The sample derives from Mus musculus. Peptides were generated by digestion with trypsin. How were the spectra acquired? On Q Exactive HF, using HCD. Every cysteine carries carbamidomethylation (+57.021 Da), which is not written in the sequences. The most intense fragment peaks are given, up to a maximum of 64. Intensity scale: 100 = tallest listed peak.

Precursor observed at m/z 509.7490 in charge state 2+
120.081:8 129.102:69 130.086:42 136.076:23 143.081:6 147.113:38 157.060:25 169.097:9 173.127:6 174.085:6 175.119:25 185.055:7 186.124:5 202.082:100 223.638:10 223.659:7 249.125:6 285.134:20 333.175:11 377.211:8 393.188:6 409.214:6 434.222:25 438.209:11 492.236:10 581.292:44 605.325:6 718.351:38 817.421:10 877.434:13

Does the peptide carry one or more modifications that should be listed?
No, nothing to report.

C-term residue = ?
That is lysine (K).

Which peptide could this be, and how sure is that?
SNVHFTGEK
Posterior probability: 99%

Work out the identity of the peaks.
120.081: imm F
129.102: y1-H2O
130.086: y1-NH3
147.113: y1
174.085: a2
185.055: b2-NH3
202.082: b2
249.125: int(FT)
285.134: int(HF)
333.175: y3
409.214: y7 2+
434.222: y4
438.209: b4
581.292: y5
718.351: y6
817.421: y7

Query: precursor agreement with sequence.
The calculated value is m/z 509.7513, and the resulting error is -4.4 ppm.

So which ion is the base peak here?
The signal at m/z 202.082 corresponds to b2, namely the first 2 residues (SN), charge 1+.